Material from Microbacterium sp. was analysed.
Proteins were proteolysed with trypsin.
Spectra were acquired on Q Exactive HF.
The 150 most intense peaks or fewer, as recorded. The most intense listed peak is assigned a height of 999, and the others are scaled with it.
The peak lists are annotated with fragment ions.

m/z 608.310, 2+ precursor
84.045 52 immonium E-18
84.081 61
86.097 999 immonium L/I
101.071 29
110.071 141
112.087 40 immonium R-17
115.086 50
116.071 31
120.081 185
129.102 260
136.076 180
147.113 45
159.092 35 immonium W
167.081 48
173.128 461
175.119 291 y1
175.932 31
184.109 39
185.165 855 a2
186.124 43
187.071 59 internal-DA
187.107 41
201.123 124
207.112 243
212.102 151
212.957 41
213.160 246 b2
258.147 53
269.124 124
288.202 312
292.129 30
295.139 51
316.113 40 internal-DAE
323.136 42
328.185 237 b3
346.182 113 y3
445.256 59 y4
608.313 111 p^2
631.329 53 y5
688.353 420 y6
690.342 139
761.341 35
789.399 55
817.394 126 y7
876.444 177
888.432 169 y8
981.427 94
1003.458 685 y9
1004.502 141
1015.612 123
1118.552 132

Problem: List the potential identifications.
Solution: LVDAEGWVGNR (99%)

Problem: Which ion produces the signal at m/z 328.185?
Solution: m/z 328.185: b3, the first 3 residues (LVD), charge 1+.

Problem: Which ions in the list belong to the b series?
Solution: b2 and b3.

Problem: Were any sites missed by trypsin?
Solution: Zero.